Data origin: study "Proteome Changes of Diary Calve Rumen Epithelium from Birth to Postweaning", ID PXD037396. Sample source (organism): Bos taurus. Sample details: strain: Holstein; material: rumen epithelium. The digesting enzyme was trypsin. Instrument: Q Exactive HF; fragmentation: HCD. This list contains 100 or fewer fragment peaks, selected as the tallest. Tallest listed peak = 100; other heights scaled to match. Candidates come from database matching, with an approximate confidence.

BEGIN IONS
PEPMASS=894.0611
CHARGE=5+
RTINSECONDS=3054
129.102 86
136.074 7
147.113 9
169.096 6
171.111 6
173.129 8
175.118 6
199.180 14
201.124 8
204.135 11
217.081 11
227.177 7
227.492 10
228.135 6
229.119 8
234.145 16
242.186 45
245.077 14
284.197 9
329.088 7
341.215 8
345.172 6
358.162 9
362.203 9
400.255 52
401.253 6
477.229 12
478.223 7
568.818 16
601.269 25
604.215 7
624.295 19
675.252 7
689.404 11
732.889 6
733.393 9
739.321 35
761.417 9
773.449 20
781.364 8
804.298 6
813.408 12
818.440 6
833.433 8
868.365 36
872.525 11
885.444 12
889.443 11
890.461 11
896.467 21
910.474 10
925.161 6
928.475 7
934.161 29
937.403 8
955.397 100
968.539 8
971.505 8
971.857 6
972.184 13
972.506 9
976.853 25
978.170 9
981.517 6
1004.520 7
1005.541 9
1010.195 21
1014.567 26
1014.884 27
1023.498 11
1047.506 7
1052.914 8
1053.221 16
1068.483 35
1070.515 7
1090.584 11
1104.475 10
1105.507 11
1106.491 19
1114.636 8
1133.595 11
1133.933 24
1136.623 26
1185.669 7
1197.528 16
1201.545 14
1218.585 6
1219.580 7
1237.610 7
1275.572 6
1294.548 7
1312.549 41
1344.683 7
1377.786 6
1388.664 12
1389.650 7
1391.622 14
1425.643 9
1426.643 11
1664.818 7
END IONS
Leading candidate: LKPATDKDGKPLLPEAEEKPKPLSESELIDELSEDFDQSK (0.90)
Modified residues: none | Error: +1.2 ppm | Share of listed intensity explained: 42% | Bonds covered: 15 of 39 | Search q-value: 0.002 | Measured neutral mass: 4465.269 Da | Order not shown by the fragments: L1-K2, P3-L13, P14-E27
Marked peaks: 129.102 y1-H2O; 147.113 y1; 234.145 y2; 242.186 b2; 345.172 y3-NH3; 358.162 int. IDE; 362.203 y3; 477.229 y4; 624.295 y5; 689.404 b13(2+); 739.321 y6; 868.365 y7; 890.461 parent-H2O(5+); 955.397 y8; 976.853 b27(3+); 1068.483 y9; 1090.584 b30(3+); 1133.595 b31(3+); 1133.933 b31(3+)+i; 1197.528 y10; 1294.548 y11-H2O; 1312.549 y11; 1377.786 b13; 1425.643 y12; 1426.643 y12+i